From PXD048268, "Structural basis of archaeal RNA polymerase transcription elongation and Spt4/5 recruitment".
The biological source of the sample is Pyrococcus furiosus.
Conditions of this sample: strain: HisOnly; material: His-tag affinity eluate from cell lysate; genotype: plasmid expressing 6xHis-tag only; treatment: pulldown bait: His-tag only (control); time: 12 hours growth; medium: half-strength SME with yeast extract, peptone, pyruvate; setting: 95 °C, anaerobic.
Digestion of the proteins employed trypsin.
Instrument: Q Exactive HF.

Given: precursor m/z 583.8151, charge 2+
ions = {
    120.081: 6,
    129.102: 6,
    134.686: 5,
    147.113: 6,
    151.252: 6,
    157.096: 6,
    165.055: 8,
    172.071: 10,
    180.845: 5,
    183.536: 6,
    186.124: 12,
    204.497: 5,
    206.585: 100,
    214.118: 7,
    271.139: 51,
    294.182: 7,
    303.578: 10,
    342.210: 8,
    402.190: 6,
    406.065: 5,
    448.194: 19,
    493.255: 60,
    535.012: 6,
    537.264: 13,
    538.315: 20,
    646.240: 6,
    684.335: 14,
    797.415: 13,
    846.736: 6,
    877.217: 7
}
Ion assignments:
147.113	y1 +K
294.182	y2 +F
537.264	y4 +EN
684.335	y5 +F
797.415	y6 +I
157.096	b2 +VG
271.139	b3 +N
129.102	a2
120.081	Imm-F
Shortlist:
* VGNVIFENFK	firm
Modifications: none
Formula: C55H83N13O15
Precursor mass error: +2.1 ppm
Intensity explained: 28%
From protein: acetate--CoA ligase (ADP-forming) (PFDSM3638_09245, A0A5C0XXF6)
Protein positions: 32-41
Neutral mass: 1165.616 Da